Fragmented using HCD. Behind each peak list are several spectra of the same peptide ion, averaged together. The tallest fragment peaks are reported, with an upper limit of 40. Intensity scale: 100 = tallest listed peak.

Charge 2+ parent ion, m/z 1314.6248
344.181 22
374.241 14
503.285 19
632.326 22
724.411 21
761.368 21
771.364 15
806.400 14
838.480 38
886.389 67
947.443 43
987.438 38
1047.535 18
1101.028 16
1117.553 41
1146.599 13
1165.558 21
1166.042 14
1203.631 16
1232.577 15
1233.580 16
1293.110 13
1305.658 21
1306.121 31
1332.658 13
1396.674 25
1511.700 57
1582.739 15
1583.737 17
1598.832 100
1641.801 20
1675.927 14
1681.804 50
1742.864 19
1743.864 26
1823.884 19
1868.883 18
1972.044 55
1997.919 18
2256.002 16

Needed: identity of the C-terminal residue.
K, lysine.

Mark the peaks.
374.241	y3
503.285	y4
632.326	y5
761.368	y6
947.443	y7
1117.553	y9
1232.577	y10
1641.801	y14
1742.864	y15
771.364	b7
886.389	b8
987.438	b9
1396.674	b13
1511.700	b14
1582.739	b15
1681.804	b16
1306.121	precursor-NH3^2
1233.580	y10 iso1
1583.737	b15 iso1
1743.864	y15 iso1

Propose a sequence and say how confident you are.
IADEARDDTPQALDAVWEEEQVK
Confidence: 0.99

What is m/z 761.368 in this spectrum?
m/z 761.368 is labelled y6, which refers to the last 6 residues (EEEQVK), charge 1+.

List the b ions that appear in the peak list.
b7, b8, b9, b13, b14, b15 and b16.